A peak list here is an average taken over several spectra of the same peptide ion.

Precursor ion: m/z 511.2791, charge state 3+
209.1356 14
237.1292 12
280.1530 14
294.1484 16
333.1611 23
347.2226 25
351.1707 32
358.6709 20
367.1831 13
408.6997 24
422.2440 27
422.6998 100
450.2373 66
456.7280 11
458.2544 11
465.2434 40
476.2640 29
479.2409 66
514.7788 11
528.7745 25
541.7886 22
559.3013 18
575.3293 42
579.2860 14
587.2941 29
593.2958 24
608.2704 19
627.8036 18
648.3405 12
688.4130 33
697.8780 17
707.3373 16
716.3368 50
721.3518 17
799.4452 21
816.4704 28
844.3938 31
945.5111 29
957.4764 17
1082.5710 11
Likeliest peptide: HVNVHEQIVESLK
ID confidence: very high, 99%
Close rivals: -
Mods: none | Theoretical neutral mass: 1530.8154 Da | Matched intensity: 83% | Order not shown by the fragments: S11-K13
Fragment matches: 209.1356 = a2, 237.1292 = b2, 294.1484 = b5++, 333.1611 = b3-H2O, 347.2226 = y3, 351.1707 = b3, 358.6709 = b6++, 422.2440 = a4, 422.6998 = b7++, 450.2373 = b4, 458.2544 = y4-H2O, 476.2640 = y4, 479.2409 = b8++, 528.7745 = b9++, 541.7886 = y9++, 559.3013 = a5, 575.3293 = y5, 587.2941 = b5, 593.2958 = b10++, 627.8036 = b11-H2O++, 648.3405 = y11++, 688.4130 = y6, 697.8780 = y12++, 716.3368 = b6, 799.4452 = y7-NH3, 816.4704 = y7, 844.3938 = b7, 945.5111 = y8, 957.4764 = b8, 1082.5710 = y9

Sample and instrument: Species: Zea mays. Fragmentation: CID.